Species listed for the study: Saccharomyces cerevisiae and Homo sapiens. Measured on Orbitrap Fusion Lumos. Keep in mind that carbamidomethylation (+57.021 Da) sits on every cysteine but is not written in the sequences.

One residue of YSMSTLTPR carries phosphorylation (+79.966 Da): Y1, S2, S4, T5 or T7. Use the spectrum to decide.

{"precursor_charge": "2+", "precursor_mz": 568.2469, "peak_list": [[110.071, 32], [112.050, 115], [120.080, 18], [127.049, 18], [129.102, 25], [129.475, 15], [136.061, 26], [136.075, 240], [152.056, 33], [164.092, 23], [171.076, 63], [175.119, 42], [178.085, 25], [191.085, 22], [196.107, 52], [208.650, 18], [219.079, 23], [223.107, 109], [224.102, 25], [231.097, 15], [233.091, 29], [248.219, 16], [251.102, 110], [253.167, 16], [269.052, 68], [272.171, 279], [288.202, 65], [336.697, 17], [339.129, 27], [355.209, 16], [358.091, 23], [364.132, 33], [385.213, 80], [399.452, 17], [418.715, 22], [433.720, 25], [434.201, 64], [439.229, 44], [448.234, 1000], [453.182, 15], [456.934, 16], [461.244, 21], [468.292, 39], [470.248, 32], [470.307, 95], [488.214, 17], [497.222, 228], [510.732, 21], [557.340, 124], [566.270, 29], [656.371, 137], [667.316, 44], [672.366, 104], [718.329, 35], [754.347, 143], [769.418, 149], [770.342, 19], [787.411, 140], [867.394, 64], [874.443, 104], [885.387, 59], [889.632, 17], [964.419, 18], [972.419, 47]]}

The signal assigned to y3 at 453.182 and y4 at 566.270 is compatible with T7 and not with T5. y3 at 453.182, y4 at 566.270 and y5 at 667.316 will fit T7 but will not fit S4. A fit to b2 at 251.102, y6 at 754.347 and y7 at 885.387 is obtained with T7 and not with S2. The modification resides on T7; written in full, YSMSTLT(+79.97)PR.

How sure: 99%
Peaks accounted for: imm. Y (136.075) | y1 (175.119) | a2 (223.107) | b2-H2O (233.091) | b2 (251.102) | y2 (272.171) | y3-H3PO4 (355.209) | b3-H2O (364.132) | y3 (453.182) | y4-H3PO4 (468.292) | y4 (566.270) | y6-H3PO4 (656.371) | y5 (667.316) | y6 (754.347) | y7-H3PO4 (787.411) | y8-H3PO4 (874.443) | y7 (885.387) | y8 (972.419)